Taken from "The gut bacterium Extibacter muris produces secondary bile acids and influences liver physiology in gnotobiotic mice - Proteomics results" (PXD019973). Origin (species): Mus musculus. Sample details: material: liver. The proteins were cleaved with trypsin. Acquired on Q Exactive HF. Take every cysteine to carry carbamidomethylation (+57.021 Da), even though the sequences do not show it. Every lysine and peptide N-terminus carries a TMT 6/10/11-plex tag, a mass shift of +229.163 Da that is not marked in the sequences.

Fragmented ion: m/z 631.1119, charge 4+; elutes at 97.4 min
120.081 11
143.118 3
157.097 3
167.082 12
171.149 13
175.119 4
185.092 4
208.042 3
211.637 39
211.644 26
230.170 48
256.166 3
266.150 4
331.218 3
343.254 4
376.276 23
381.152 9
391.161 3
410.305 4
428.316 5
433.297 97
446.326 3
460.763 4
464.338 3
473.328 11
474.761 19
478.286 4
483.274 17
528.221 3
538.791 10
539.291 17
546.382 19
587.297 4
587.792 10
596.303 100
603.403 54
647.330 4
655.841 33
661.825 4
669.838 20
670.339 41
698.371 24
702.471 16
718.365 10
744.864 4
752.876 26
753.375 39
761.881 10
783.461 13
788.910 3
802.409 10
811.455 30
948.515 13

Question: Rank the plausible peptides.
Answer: {"TFYGLHQDFPSVVVVGLGK": 0.99}

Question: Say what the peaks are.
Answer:
120.081,F immonium
157.097,int. VG
167.082,int. PS-H2O
185.092,int. PS
230.170,tag ion
256.166,int. VVG
331.218,b1
376.276,y1
381.152,int. HQD
391.161,int. QDF
433.297,y2
474.761,b6 2+
478.286,b2
528.221,int. HQDF
538.791,b7 2+
546.382,y3
587.297,b8-H2O 2+
587.792,b8-NH3 2+
596.303,b8 2+
603.403,y4
669.838,b9 2+
698.371,b4
702.471,y5
718.365,b10 2+
752.876,b11-H2O 2+
753.375,b11-H2O 2+ isotope
761.881,b11 2+
783.461,a5
802.409,b12-H2O 2+
811.455,b5
948.515,b6

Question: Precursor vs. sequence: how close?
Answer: Calculated m/z: 631.1109; error: +1.5 ppm.

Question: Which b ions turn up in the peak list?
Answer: b1, b2, b4, b5, b6, b7, b8, b9, b10 and b11.

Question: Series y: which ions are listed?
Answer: y1, y2, y3, y4 and y5.